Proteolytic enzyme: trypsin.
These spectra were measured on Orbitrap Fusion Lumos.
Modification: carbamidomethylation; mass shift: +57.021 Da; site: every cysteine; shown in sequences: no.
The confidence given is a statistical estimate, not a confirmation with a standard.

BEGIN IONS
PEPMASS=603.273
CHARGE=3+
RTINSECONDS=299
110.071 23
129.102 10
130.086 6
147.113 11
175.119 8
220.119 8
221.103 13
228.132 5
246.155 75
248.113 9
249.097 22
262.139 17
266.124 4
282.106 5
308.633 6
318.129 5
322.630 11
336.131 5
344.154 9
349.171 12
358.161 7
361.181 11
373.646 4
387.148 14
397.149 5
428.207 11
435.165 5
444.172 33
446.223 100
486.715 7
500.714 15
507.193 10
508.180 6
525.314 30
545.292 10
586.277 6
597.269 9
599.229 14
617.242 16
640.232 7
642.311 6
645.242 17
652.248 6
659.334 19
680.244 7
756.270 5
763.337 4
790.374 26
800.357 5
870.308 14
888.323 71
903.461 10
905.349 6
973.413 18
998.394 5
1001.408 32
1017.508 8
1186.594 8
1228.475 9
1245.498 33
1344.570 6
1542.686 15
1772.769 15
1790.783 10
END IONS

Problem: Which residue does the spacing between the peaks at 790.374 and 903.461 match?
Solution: The gap equals 113.087 and corresponds to leucine or isoleucine (L/I), which has a residue mass of 113.084.

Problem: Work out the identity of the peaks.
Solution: y1 = 147.113, y2 = 262.139, y3 = 349.171, y4 = 446.223, y5 = 545.292, y6 = 659.334, y7 = 790.374, y8 = 903.461, y9 = 1017.508, y11²⁺ = 642.311, y14 = 1542.686, b2 = 266.124, b8 = 905.349, y1-H2O = 129.102, y1-NH3 = 130.086, y14-NH3²⁺ = 763.337, b2-H2O = 248.113, b2-NH3 = 249.097, b3-NH3 = 336.131, b5-H2O = 507.193, b5-NH3 = 508.180, b6-NH3 = 645.242, b6-H2O²⁺ = 322.630, b7-H2O²⁺ = 387.148, b8-NH3 = 888.323, b8-H2O²⁺ = 444.172, b9-NH3 = 1001.408, b9-H2O²⁺ = 500.714, b11-H2O = 1245.498, b12-H2O = 1344.570, p-H2O³⁺ = 597.269, int. NL = 228.132, int. HSGD = 397.149, immonium H = 110.071

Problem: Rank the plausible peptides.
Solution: QHSGDHENLMNVPSDK 0.99